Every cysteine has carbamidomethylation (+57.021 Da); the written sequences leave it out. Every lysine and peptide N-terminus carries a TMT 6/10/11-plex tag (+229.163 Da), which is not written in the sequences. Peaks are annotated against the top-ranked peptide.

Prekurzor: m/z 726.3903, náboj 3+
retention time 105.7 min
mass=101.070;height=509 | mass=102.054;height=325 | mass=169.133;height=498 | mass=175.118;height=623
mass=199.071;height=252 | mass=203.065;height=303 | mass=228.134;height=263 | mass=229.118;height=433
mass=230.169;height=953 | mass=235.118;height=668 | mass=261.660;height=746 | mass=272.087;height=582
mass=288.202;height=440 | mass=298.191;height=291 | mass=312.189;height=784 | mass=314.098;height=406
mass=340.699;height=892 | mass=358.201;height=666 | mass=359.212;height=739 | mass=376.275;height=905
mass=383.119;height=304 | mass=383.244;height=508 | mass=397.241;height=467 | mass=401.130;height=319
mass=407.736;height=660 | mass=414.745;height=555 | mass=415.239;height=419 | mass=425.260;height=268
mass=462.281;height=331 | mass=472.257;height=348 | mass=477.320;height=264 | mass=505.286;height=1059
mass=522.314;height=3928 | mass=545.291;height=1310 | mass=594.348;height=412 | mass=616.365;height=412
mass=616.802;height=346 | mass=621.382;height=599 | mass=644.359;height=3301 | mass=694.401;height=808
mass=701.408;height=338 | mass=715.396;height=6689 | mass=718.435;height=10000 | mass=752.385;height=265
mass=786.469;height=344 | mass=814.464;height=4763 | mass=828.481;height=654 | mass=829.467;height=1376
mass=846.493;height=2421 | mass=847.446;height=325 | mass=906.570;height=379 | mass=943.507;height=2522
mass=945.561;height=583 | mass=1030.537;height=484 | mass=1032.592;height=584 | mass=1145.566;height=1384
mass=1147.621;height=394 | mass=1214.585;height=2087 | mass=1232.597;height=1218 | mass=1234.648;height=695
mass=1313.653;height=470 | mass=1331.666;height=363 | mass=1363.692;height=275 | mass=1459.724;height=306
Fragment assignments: 101.070 imm(Q), 102.054 imm(E), 175.118 y1, 203.065 int SD, 228.134 int VQ, 229.118 int VE, 230.169 tag ion, 235.118 int PH, 261.660 y4²⁺, 288.202 y2, 359.212 b1, 415.239 y7-NH3²⁺, 425.260 y3, 505.286 y4-NH3, 522.314 y4, 545.291 b2, 616.365 a3, 621.382 y5, 644.359 b3, 701.408 y6-NH3, 715.396 b4, 718.435 y6, 786.469 a5, 814.464 b5, 829.467 y7-NH3, 846.493 y7, 943.507 b6, 945.561 y8, 1030.537 b7, 1032.592 y9, 1145.566 b8, 1147.621 y10, 1214.585 b9-H2O, 1232.597 b9, 1234.648 y11, 1313.653 b10-H2O, 1331.666 b10, 1363.692 y12, 1459.724 b11
Top candidate: EWVAVESDSVQPVPHLR
Probability correct: 0.99
Chemical formula: C95[13C]4H154N25[15N]O29 | Calculated monoisotopic mass: 2176.1480 Da | Bonds covered: 16 of 16 | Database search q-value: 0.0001 | From protein: Peptidase M20 dimerisation domain-containing protein (CNDP1, A0ABI7X553) | Order taken from the database: none

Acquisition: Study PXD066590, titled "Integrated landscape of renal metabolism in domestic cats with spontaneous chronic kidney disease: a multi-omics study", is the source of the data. Source organism: Felis catus. Tissue bead-beaten in RIPA, spiked with beta-lactoglobulin, reduced, alkylated, acetone precipitated, trypsin/Lys-C digested, TMT 6-plex labelled, pooled, RP and SCX cleaned; nanoLC-MS/MS on Orbitrap Fusion Lumos, three injections per TMT set. Enzymatic digestion was performed using trypsin. These spectra were measured on Orbitrap Fusion Lumos.